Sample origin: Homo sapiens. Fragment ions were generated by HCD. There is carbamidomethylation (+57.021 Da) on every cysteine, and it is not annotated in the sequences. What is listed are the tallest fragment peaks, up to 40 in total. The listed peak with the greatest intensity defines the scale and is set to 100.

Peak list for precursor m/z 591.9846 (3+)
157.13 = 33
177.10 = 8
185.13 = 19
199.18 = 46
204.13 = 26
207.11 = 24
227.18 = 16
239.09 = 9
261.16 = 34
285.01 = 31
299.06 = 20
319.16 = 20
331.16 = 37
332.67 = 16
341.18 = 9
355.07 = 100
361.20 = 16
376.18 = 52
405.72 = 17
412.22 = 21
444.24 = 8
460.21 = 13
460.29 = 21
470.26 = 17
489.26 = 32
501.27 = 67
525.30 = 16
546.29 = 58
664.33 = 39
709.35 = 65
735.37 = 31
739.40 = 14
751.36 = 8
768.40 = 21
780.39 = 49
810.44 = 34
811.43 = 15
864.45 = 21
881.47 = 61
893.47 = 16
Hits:
  IINEPTAAAIAYGLDKGG (prob. 99%)
Calculated monoisotopic mass: 1772.9309 Da | Mass error: +0.6 ppm | Explained intensity: 53% | Backbone bonds with an ion: 11 of 17 | Source protein: Heat shock 70 kDa protein 1-like (HSPA1L, P34931) | Position in protein: 174-191 | Taxon: Homo sapiens | Order not shown by the fragments: N3-E4, P5-A7, K16-G18
Matched peaks: 157.13 [int(AI-28)], 185.13 [int(AI)], 199.18 [a2], 227.18 [b2], 261.16 [y3], 341.18 [int(PTAA)], 376.18 [y4], 412.22 [int(PTAAA)], 470.26 [b4], 489.26 [y5], 525.30 [int(PTAAAI)], 546.29 [y6], 709.35 [y7], 739.40 [b7], 780.39 [y8], 810.44 [b8], 864.45 [b9-17], 881.47 [b9], 893.47 [y9]